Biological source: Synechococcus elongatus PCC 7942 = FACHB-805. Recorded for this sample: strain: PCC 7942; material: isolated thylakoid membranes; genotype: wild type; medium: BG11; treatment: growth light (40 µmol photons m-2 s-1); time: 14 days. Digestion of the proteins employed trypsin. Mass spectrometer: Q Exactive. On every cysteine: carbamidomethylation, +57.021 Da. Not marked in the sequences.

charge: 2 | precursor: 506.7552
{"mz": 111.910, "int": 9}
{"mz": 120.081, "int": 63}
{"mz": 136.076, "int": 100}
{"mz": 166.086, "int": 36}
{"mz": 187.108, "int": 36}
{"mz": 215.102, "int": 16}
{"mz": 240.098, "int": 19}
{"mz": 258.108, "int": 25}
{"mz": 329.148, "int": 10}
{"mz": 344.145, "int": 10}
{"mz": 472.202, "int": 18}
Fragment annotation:
mz,ion
166.086,y1 +F
329.148,y2 +Y
215.102,b2 +DV
344.145,b3 +E
472.202,b4 +Q
187.108,a2
240.098,internal EQ-H2O
258.108,internal EQ
120.081,immonium F
136.076,immonium Y
ID: DVEQIVYF
Confidence: 99%
Not ruled out: none
Mods: none
Chemical formula: C48H69N9O15
Explained intensity: 97%
Cleavages seen: 5 of 7
Residues whose order the peaks leave open: D1-V2, I5-V6